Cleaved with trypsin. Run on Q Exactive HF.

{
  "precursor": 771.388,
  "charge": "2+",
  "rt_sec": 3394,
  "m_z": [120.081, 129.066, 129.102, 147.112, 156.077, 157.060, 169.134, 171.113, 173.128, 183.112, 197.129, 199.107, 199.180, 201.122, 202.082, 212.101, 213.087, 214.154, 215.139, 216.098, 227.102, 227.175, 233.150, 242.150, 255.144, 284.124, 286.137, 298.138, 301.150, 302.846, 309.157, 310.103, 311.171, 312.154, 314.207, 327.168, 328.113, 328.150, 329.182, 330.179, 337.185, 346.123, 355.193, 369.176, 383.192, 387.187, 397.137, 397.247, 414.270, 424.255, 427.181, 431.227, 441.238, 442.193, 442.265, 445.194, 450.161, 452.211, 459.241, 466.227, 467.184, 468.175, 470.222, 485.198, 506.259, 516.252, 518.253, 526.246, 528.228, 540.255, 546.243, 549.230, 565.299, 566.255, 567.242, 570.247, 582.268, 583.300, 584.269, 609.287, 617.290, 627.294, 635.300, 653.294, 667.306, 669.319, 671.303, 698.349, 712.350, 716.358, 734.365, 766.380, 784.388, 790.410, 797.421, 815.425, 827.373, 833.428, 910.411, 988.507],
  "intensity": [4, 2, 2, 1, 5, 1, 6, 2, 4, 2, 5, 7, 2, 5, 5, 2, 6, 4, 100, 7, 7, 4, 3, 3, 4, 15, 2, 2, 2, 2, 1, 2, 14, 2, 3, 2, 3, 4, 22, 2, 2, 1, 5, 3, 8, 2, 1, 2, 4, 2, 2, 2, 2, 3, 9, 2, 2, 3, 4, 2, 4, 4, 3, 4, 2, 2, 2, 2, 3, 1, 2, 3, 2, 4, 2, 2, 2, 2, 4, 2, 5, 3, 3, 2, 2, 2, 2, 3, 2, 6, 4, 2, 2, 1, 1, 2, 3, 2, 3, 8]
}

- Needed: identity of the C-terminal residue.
  Valine (V).

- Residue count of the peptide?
  Residue count: 15.

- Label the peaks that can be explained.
  y2-18 (197.129); b2 (202.082); y2 (215.139); int(PDA) (284.124); y3 (314.207); int(EDT-18) (328.113); int(EDT) (346.123); int(PDAV) (383.192); b4-17 (397.137); int(TVVP) (397.247); int(SLED) (445.194); b5-18 (467.184); b5-17 (468.175); int(PDAVS) (470.222); b5 (485.198); b6-18 (566.255); b6-17 (567.242); b6 (584.269); b7-18 (653.294); b7 (671.303); b8-18 (766.380); b8 (784.388)

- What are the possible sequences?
  SNPDAVSLEDTVVPV, probability 99%

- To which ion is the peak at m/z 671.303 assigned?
  m/z 671.303 is identified as b7, representing the first 7 residues (SNPDAVS), charge 1+.

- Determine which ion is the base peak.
  It is y2 at m/z 215.139: the last 2 residues (PV), charge 1+.